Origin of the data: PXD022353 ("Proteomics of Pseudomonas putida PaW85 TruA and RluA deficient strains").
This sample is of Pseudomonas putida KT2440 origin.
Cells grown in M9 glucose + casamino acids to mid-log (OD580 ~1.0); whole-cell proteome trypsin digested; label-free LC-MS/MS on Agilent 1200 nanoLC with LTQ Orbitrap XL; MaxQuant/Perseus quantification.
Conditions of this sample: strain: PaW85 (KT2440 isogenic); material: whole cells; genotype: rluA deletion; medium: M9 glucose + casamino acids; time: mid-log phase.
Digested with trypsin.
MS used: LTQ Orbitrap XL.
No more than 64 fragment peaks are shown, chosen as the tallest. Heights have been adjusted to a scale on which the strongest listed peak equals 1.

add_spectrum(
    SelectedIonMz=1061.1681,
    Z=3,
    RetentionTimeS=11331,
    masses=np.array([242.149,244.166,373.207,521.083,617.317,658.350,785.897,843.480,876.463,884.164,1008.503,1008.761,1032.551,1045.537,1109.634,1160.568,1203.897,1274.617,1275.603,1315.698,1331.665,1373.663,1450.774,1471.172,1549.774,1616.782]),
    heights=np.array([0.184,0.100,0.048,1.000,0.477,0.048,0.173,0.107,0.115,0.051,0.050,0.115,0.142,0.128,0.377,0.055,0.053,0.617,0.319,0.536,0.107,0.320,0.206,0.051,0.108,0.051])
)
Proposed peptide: LQTQMQSDKNIYDGWVNDSDLIGTHFR
Confidence: 0.90
Mods: none; Molecular formula: C138H209N39O46S; Monoisotopic mass: 3180.4935 Da; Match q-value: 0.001; Source protein: Sugar ABC transporter, periplasmic sugar-binding protein (PP_2264, Q88KM6); Residues: 115-141; Protein's organism: Pseudomonas putida; Order not shown by the fragments: L1-Q2, T3-D13, G14-W15, S19-D20, G23-R27
Annotation:
617.317	y5+
843.480	y7+
1045.537	y9+
1160.568	y10+
1274.617	y11+
1373.663	y12+
1616.782	y14+
242.149	b2+